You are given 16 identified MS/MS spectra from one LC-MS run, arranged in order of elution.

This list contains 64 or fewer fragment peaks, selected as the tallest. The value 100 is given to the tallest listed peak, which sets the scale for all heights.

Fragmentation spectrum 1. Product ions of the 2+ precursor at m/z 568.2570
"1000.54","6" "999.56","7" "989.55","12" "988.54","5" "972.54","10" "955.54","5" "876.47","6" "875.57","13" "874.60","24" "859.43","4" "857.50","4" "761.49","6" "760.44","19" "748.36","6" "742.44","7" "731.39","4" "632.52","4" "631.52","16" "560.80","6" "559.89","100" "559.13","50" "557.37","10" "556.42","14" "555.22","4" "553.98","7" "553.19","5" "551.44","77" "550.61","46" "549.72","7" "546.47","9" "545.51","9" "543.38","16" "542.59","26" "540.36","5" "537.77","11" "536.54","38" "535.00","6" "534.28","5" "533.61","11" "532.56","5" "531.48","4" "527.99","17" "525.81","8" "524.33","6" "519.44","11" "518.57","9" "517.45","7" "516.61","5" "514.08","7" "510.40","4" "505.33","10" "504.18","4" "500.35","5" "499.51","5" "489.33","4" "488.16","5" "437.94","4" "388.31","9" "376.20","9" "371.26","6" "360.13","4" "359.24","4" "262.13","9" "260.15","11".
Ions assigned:
  260.15 y2 +LK
  388.31 y3 +Q
  517.45 y4 +E
  631.52 y5 +N
  760.44 y6 +E
  874.60 y7 +N
  437.94 y7^2+
  988.54 y8 +N
  262.13 b2 +M(+15.99)N
  376.20 b3 +N
  505.33 b4 +E
  748.36 b6 +NE
  989.55 b8 +QL
  371.26 y3-NH3
  499.51 y4-H2O
  500.35 y4-NH3
  742.44 y6-H2O
  857.50 y7-NH3
  359.24 b3-NH3
  488.16 b4-NH3
  731.39 b6-NH3
  859.43 b7-NH3
  972.54 b8-NH3
  559.13 precursor-H2O^2+
  632.52 y5 M+1
  761.49 y6 M+1
  875.57 y7 M+1
Candidate peptides:
1) M(+15.99)NNENEQLK: 0.99

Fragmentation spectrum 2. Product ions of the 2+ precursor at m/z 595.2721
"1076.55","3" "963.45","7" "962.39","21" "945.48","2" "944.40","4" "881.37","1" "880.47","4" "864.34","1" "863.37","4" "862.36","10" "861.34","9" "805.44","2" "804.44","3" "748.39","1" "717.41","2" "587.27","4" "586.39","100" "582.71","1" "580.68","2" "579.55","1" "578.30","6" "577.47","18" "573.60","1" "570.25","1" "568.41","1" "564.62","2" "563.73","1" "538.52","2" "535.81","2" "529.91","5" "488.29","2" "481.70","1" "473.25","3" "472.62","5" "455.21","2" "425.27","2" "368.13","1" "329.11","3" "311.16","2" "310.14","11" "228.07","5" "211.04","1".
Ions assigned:
  310.14 y2 +YK
  717.41 y5 +EYD
  804.44 y6 +S
  861.34 y7 +G
  962.39 y8 +T
  1076.55 y9 +N
  228.07 b2 +IN
  329.11 b3 +T
  473.25 b5 +GS
  880.47 b8 +EYD
  944.40 y8-H2O
  529.91 y9-H2O^2+
  862.36 b8-H2O
  586.39 precursor-H2O^2+
  805.44 y6 M+1
  881.37 b8 M+1
  963.45 y8 M+1
Candidate peptides:
1) INTGSEYDYK: 0.99

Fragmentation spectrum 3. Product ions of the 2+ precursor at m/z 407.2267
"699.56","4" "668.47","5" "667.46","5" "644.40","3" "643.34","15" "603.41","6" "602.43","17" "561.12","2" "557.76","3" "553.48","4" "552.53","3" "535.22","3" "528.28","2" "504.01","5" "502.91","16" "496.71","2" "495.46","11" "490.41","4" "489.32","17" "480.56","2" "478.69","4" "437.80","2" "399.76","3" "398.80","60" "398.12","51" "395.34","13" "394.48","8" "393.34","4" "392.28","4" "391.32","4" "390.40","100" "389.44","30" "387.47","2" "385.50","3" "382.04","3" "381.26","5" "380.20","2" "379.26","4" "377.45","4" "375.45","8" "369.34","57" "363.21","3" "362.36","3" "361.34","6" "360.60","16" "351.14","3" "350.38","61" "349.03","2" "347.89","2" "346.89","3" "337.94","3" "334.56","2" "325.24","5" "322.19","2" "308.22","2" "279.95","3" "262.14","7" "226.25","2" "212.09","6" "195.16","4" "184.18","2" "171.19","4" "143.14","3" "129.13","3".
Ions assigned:
  262.14 y2 +DK
  489.32 y4 +NI
  602.43 y5 +L
  350.38 y6^2+ +P
  212.09 b2 +NP
  325.24 b3 +L
  667.46 b6 +NID
  129.13 y1-H2O
  195.16 b2-NH3
  308.22 b3-NH3
  184.18 a2
  398.12 precursor-H2O^2+
  490.41 y4 M+1
  603.41 y5 M+1
Candidate peptides:
1) NPLNIDK: 0.99
Taxon: Clostridioides difficile

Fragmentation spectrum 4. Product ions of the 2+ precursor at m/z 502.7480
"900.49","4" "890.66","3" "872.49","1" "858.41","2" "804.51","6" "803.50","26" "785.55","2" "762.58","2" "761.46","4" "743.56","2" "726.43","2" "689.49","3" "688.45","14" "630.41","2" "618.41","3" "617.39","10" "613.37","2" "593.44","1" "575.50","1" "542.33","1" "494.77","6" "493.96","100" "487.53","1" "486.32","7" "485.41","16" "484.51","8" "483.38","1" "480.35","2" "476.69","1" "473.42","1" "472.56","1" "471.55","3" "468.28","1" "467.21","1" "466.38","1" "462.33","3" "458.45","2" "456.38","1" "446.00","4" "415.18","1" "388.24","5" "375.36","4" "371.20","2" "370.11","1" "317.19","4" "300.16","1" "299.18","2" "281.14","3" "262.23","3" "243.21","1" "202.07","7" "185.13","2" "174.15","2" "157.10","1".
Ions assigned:
  262.23 y2 +DK
  375.36 y3 +I
  617.39 y5 +LE
  688.45 y6 +A
  803.50 y7 +D
  890.66 y8 +S
  446.00 y8^2+
  202.07 b2 +NS
  317.19 b3 +D
  388.24 b4 +A
  743.56 b7 +LEI
  174.15 a2
  493.96 precursor-H2O^2+
  618.41 y5 M+1
  689.49 y6 M+1
  804.51 y7 M+1
Candidate peptides:
1) NSDALEIDK: 0.99

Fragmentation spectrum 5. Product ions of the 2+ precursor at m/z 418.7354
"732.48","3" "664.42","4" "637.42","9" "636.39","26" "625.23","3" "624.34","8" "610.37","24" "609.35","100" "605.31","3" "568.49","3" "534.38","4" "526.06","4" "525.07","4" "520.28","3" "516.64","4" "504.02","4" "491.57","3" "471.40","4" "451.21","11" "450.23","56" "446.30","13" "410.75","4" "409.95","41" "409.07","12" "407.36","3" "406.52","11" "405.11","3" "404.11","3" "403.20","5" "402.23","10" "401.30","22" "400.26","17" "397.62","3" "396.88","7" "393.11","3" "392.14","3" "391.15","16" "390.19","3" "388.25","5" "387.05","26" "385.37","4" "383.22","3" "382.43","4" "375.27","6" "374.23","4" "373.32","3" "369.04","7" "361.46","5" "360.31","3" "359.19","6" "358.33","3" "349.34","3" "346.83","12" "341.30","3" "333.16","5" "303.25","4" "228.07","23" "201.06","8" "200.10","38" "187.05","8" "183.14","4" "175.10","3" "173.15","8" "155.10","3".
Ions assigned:
  175.10 y1 +R
  333.16 y3 +TG
  446.30 y4 +I
  609.35 y5 +Y
  228.07 b2 +NI
  391.15 b3 +Y
  605.31 b5 +IT
  373.32 b3-H2O
  374.23 b3-NH3
  200.10 a2
  409.95 precursor-H2O^2+
  392.14 b3 M+1
  610.37 y5 M+1
Candidate peptides:
1) NIYITGR: 0.99

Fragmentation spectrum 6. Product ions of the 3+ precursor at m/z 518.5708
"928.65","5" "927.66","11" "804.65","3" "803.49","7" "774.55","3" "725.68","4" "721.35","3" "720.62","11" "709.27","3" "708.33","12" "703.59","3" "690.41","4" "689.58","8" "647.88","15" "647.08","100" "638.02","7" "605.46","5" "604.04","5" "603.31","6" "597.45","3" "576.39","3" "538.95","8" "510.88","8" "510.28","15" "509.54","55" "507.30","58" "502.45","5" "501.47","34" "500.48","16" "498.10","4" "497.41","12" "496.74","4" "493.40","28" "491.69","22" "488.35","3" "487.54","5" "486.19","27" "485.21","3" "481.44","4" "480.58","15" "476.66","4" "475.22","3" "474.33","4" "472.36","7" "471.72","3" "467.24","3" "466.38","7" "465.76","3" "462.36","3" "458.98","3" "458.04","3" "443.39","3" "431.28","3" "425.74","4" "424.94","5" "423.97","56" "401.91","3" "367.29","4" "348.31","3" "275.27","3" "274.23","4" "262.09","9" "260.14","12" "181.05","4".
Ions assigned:
  605.46 y5
  367.29 y6^2+ +K
  423.97 y7^2+ +L
  538.95 y9^2+ +DD
  603.31 y10^2+ +E
  647.08 y11^2+ +S
  720.62 y12^2+ +M(+15.99)
  262.09 b2 +NM(+15.99)
  708.33 b6
  709.27 b6 M+1
Candidate peptides:
1) NM(+15.99)SEDDLKEDITK: 0.99

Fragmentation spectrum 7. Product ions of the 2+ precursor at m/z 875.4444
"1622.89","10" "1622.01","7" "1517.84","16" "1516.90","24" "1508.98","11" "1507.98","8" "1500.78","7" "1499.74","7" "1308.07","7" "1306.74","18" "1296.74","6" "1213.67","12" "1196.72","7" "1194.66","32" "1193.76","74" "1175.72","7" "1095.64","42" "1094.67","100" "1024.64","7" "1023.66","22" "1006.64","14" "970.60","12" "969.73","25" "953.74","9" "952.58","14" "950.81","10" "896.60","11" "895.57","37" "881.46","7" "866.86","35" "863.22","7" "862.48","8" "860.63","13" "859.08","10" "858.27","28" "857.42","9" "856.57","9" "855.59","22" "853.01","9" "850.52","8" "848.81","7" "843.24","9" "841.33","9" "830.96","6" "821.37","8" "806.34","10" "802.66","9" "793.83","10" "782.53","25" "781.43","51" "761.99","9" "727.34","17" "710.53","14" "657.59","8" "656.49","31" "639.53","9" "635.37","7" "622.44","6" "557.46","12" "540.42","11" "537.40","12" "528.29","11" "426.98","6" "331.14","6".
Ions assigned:
  537.40 y5
  781.43 y7 +PF
  895.57 y8 +N
  1023.66 y9 +Q
  1094.67 y10 +A
  1193.76 y11 +V
  1306.74 y12 +I
  1507.98 y14 +SN
  1622.01 y15 +N
  557.46 b5
  656.49 b6 +V
  855.59 b8 +AQ
  969.73 b9 +N
  1213.67 b11 +PF
  1516.90 b14 +TSD
  1006.64 y9-NH3
  1175.72 y11-H2O
  540.42 b5-NH3
  639.53 b6-NH3
  710.53 b7-NH3
  952.58 b9-NH3
  1196.72 b11-NH3
  1296.74 b12-H2O
  1499.74 b14-NH3
  802.66 b15^2+ or y15-H2O^2+
  866.86 precursor-H2O^2+
  657.59 b6 M+1
  782.53 y7 M+1
  856.57 b8 M+1
  896.60 y8 M+1
  953.74 b9-NH3 M+1
  970.60 b9 M+1
  1024.64 y9 M+1
  1095.64 y10 M+1
  1194.66 y11 M+1
  1500.78 b14-NH3 M+1
  1517.84 b14 M+1
Candidate peptides:
1) KNSNIVAQNPFTSDSK: 0.99

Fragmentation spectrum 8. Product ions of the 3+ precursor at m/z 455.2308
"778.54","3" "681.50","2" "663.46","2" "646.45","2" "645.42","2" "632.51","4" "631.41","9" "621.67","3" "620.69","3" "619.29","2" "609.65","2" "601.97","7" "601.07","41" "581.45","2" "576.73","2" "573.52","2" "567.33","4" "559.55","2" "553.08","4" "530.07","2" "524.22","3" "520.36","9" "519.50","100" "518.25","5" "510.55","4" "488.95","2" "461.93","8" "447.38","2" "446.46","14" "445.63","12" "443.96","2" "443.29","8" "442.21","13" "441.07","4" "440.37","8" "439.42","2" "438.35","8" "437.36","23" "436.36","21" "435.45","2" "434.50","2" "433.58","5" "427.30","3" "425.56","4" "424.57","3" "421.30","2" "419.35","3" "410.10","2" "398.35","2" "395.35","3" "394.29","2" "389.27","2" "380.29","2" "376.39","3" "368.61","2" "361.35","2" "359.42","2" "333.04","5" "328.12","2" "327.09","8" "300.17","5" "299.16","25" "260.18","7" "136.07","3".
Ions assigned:
  260.18 y2 +LK
  389.27 y3 +E
  518.25 y4 +E
  631.41 y5 +L
  380.29 y6^2+ +K
  461.93 y7^2+ +Y
  519.50 y8^2+ +D
  601.07 y9^2+ +Y
  327.09 b2 +YY
  442.21 b3 +D
  299.16 a2
  632.51 y5 M+1
Candidate peptides:
1) YYDYKLEELK: 0.99

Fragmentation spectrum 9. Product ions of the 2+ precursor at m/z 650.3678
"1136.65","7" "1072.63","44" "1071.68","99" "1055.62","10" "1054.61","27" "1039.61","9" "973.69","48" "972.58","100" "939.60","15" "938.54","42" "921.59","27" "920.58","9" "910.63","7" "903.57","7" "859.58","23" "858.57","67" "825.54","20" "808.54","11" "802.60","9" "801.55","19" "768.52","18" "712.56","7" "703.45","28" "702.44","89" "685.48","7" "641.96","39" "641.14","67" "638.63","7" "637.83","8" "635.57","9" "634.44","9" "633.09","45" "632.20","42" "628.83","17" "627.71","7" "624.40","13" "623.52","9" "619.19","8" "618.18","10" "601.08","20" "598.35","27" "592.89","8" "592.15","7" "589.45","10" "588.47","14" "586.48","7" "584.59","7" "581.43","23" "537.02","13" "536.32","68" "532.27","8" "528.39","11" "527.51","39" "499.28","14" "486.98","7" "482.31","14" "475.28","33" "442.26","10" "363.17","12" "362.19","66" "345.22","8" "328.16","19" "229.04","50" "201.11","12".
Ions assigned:
  362.19 y3 +TNK
  475.28 y4 +I
  588.47 y5 +L
  702.44 y6 +N
  801.55 y7 +V
  858.57 y8 +G
  972.58 y9 +N
  486.98 y9^2+
  1071.68 y10 +V
  536.32 y10^2+
  601.08 y11^2+ +E
  229.04 b2 +VE
  328.16 b3 +V
  442.26 b4 +N
  499.28 b5 +G
  598.35 b6 +V
  712.56 b7 +N
  825.54 b8 +L
  938.54 b9 +I
  1039.61 b10 +T
  345.22 y3-NH3
  685.48 y6-NH3
  1054.61 y10-NH3
  482.31 b5-NH3
  808.54 b8-NH3
  920.58 b9-H2O
  921.59 b9-NH3
  1136.65 b11-NH3
  201.11 a2
  910.63 a9
  641.14 precursor-H2O^2+
  363.17 y3 M+1
  703.45 y6 M+1
  802.60 y7 M+1
  859.58 y8 M+1
  939.60 b9 M+1
  973.69 y9 M+1
  1055.62 y10-NH3 M+1
  1072.63 y10 M+1
Candidate peptides:
1) VEVNGVNLITNK: 0.99
Taxon: Clostridioides difficile

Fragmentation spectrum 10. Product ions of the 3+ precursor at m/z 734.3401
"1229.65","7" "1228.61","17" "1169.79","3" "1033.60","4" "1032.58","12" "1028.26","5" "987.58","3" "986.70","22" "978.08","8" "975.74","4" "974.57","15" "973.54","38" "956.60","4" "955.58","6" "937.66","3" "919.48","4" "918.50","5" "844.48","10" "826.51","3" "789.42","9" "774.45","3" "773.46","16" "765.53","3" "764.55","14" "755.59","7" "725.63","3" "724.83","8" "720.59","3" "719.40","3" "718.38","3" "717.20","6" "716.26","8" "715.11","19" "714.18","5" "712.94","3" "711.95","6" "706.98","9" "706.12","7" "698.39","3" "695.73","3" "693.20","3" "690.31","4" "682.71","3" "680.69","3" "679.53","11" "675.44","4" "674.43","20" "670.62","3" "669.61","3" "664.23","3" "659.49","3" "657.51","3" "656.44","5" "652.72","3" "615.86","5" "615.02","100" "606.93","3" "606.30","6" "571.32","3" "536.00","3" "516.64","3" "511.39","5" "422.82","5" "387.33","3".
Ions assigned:
  511.39 y4
  789.42 y6 +DY
  918.50 y7 +E
  1032.58 y8 +N
  1228.61 y10 +PV
  615.02 y10^2+
  679.53 y11^2+ +E
  715.11 y12^2+ +A
  986.70 y17^2+
  773.46 b7
  844.48 b8 +A
  973.54 b9 +E
  1169.79 b11 +PV
  706.98 b13^2+ +NE
  826.51 b8-H2O
  674.43 b6 or y5
  764.55 y13^2+ or b14^2+
  774.45 b7 M+1
  919.48 y7 M+1
  974.57 b9 M+1
  1033.60 y8 M+1
  1229.65 y10 M+1
Candidate peptides:
1) TQPM(+15.99)SIVAEPVNEDYSNYK: 0.99

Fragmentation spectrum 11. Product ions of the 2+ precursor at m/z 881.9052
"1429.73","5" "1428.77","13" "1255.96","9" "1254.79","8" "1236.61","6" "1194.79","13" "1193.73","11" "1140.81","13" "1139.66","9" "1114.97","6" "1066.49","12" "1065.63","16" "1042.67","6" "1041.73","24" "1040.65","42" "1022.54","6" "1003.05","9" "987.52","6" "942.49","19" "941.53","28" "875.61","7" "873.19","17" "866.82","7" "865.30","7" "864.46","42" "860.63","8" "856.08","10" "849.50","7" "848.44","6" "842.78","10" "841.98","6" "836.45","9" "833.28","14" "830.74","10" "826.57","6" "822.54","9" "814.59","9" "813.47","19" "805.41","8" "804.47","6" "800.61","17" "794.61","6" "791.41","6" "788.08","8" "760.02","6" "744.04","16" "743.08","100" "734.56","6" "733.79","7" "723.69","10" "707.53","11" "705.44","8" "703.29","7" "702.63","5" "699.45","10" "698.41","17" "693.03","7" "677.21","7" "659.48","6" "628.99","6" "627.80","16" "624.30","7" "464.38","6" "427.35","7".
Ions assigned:
  464.38 y4
  698.41 y6 +AY
  813.47 y7 +D
  941.53 y8 +K
  1040.65 y9 +V
  1139.66 y10 +V
  1254.79 y11 +D
  743.08 y13^2+ +TE
  800.61 y14^2+ +D
  624.30 b5
  822.54 b7 +VV
  1065.63 b9 +KD
  1428.77 b12 +AYE
  1022.54 y9-H2O
  705.44 b6-H2O
  804.47 b7-H2O
  873.19 precursor-H2O^2+
  699.45 y6 M+1
  814.59 y7 M+1
  942.49 y8 M+1
  1041.73 y9 M+1
  1066.49 b9 M+1
  1429.73 b12 M+1
Candidate peptides:
1) YDTEDVVKDAYESTK: 0.99

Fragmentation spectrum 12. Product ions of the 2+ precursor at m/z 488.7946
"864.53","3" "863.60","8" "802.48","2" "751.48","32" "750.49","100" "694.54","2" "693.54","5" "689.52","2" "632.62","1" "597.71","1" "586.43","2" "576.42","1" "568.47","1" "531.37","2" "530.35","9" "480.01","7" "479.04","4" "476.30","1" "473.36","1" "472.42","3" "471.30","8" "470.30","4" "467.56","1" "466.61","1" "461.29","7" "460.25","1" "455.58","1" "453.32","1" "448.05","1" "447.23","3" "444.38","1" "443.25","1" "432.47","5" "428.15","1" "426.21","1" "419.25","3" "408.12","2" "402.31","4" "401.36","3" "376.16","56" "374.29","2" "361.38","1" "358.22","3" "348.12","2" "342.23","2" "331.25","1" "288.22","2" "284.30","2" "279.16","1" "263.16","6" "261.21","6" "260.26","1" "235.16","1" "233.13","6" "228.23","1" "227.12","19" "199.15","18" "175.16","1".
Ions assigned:
  401.36 y3 +IIR
  530.35 y4 +E
  693.54 y5 +Y
  750.49 y6 +G
  376.16 y6^2+
  863.60 y7 +L
  432.47 y7^2+
  227.12 b2 +IL
  447.23 b4 +GY
  199.15 a2
  419.25 a4
  480.01 precursor-H2O^2+
  531.37 y4 M+1
  694.54 y5 M+1
  751.48 y6 M+1
  864.53 y7 M+1
Candidate peptides:
1) ILGYEIIR: 0.99

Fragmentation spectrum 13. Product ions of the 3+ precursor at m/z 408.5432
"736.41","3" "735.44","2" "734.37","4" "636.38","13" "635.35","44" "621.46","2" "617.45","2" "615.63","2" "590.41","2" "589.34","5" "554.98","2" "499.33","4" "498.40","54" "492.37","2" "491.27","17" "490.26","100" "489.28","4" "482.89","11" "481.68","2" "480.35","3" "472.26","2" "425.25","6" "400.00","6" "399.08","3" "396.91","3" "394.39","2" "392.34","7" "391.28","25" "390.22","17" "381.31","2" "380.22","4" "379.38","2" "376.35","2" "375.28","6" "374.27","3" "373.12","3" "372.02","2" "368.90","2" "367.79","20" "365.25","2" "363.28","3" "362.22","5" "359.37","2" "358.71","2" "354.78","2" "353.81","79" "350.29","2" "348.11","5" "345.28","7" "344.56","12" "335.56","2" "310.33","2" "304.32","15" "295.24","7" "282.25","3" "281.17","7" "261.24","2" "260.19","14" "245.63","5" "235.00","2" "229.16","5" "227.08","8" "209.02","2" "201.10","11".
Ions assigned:
  260.19 y2 +LK
  375.28 y3 +D
  490.26 y4 +D
  589.34 y5 +V
  295.24 y5^2+
  498.40 y8^2+ +KDY
  229.16 b2 +DL
  635.35 b5 +KDY
  734.37 b6 +V
  482.89 b8^2+ +DD
  201.10 a2
  367.79 b6^2+ or y6-H2O^2+
  491.27 y4 M+1
  590.41 y5 M+1
  636.38 b5 M+1
  735.44 b6 M+1
Candidate peptides:
1) DLKDYVDDLK: 0.99
Taxon: Clostridioides difficile

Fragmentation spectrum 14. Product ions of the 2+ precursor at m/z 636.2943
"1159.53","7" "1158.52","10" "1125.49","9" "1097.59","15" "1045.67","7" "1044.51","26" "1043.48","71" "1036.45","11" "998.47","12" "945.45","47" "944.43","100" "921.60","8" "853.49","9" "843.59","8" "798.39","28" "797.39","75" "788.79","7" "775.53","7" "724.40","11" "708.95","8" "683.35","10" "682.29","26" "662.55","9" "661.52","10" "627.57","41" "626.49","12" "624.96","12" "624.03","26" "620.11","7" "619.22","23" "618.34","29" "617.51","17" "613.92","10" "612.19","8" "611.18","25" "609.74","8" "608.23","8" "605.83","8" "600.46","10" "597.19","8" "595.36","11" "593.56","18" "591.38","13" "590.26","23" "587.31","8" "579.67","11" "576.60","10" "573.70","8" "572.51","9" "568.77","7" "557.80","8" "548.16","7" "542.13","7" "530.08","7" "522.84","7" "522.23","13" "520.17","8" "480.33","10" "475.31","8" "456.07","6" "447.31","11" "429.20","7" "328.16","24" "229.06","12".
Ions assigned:
  480.33 y4
  595.36 y5 +D
  682.29 y6 +S
  797.39 y7 +D
  944.43 y8 +F
  1043.48 y9 +V
  522.23 y9^2+
  1158.52 y10 +D
  579.67 y10^2+
  229.06 b2 +ID
  328.16 b3 +V
  475.31 b4 +F
  590.26 b5 +D
  1125.49 b10
  447.31 a4
  627.57 precursor-H2O^2+
  683.35 y6 M+1
  798.39 y7 M+1
  945.45 y8 M+1
  1044.51 y9 M+1
  1159.53 y10 M+1
Candidate peptides:
1) IDVFDSDEFGK: 0.99
Taxon: Clostridioides difficile

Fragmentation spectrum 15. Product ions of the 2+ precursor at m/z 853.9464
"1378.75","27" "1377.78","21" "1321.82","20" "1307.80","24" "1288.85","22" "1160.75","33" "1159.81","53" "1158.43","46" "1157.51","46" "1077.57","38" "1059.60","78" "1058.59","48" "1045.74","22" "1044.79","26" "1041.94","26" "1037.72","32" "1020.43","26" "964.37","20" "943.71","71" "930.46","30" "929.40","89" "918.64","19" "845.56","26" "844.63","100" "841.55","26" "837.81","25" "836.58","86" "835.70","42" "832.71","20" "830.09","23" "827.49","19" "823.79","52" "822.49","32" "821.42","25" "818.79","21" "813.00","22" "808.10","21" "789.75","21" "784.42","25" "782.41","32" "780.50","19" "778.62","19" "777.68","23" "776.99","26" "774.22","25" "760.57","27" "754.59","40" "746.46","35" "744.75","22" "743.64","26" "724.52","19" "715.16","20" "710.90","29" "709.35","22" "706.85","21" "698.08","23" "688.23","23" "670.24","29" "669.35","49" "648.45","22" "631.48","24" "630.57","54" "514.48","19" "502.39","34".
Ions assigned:
  502.39 y4
  630.57 y5 +Q
  743.64 y6 +I
  844.63 y7 +T
  943.71 y8 +V
  1044.79 y9 +T
  1159.81 y10 +D
  818.79 y14^2+
  1077.57 b10
  1059.60 b10-H2O
  631.48 y5 M+1
  845.56 y7 M+1
  1045.74 y9 M+1
  1160.75 y10 M+1
Candidate peptides:
1) AESLM(+15.99)DTVTIQELIK: 0.99
Taxon: Clostridioides difficile

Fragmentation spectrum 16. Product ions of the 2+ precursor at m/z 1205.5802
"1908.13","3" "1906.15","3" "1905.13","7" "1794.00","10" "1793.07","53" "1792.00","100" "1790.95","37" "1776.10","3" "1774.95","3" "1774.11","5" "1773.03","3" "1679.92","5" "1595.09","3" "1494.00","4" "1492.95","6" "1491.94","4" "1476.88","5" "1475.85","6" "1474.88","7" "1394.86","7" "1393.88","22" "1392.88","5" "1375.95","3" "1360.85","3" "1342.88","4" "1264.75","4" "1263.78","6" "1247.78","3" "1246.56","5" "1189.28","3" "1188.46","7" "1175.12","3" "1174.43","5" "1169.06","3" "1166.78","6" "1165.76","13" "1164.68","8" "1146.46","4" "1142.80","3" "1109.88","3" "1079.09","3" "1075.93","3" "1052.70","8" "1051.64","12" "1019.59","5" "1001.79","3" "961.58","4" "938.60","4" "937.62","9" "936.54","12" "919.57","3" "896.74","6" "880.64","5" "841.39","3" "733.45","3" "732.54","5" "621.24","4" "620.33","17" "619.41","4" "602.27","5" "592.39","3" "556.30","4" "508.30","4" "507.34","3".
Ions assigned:
  619.41 y5
  732.54 y6 +I
  936.54 y8 +GF
  1051.64 y9 +D
  1164.68 y10 +L
  1263.78 y11 +V
  1392.88 y12 +E
  1491.94 y13 +V
  1790.95 y16 +PTT
  507.34 b4
  620.33 b5 +I
  1792.00 b16
  1773.03 y16-H2O
  592.39 a5
  621.24 b5 M+1
  733.45 y6 M+1
  1052.70 y9 M+1
  1264.75 y11 M+1
  1793.07 b16 M+1
Candidate peptides:
1) M(+15.99)ETEIPTTVEVLDGFIDLDEK: 0.99
Taxon: Clostridioides difficile

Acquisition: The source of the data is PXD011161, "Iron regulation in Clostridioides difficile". The sample was prepared from Clostridioides difficile 050-P50-2011. Sample conditions: material: cells (cytoplasmic proteome); genotype: wild type; treatment: high iron; dose: 15 µM iron; time: exponential growth phase; medium: Clostridium difficile minimal medium (CDMM). Proteolytic enzyme: trypsin. Spectra from LTQ Orbitrap Elite, fragmentation method CID. Fragment m/z values are accurate only to about 0.5.